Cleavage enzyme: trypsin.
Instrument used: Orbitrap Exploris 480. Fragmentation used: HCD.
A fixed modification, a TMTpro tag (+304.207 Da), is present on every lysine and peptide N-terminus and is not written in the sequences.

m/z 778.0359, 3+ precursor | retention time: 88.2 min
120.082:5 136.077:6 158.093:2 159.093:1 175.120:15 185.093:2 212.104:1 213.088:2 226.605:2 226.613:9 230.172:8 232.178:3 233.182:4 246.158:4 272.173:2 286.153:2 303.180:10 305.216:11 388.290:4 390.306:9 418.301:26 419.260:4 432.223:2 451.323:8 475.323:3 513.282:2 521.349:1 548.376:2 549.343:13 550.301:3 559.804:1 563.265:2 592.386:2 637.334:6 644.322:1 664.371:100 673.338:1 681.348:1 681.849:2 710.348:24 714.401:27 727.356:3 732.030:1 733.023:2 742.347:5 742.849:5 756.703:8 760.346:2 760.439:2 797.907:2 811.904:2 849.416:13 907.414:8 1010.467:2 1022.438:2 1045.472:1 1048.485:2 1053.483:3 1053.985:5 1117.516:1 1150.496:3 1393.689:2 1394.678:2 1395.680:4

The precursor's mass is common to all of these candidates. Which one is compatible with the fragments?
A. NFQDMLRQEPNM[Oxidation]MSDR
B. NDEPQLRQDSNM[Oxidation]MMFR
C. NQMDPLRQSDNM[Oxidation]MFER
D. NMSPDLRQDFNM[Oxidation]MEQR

D fits best. Matching b and y ions: 2 for A, 2 for B, 2 for C and 12 for D.

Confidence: very likely
Labelled peaks: Imm-F (120.082); y1-17 (158.093); y1 (175.120); y2-17 (286.153); y2 (303.180); tag ion (305.216); b1 (419.260); y3 (432.223); b2 (550.301); b7^2 (559.804); y4 (563.265); b3 (637.334); b9^2 (681.348); b9^2 M+1 (681.849); y11-64^2 (710.348); y11^2 (742.347); y11^2 M+1 (742.849); parent-64^3 (756.703); y6-64 (760.346); b11^2 (811.904); b5 (849.416); y7-64 (907.414); y8-64 (1022.438); y9-64 (1150.496)